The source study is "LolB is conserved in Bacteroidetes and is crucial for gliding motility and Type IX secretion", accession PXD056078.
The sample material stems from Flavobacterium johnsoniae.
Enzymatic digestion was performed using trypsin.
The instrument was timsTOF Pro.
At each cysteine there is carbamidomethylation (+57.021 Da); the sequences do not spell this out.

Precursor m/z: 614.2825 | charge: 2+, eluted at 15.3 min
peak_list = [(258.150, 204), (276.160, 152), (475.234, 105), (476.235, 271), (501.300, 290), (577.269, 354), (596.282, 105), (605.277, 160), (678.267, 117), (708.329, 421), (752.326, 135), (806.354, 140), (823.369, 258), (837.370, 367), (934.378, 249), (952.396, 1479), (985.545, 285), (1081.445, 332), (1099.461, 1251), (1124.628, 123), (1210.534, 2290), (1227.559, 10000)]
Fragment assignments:
258.15	y2-H2O
276.16	y2
476.24	y4
605.28	prec-H2O++
708.33	y6
752.33	b6
806.35	b7-NH3
823.37	b7
837.37	y7
934.38	y8-H2O
952.40	b8
1081.45	b9
1099.46	y9
1227.56	prec
Candidate: KFDEMTAEEK, probability 99%
Modified residues: none
Molecular formula: C52H82N12O20S
Bond coverage: 7 of 9
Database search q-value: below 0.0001
Source protein: Aminopeptidase (SAMN05444388_101787, A0A1M6Q3V5)
Organism: Flavobacterium johnsoniae
Order taken from the database: F2-D3, M5-T6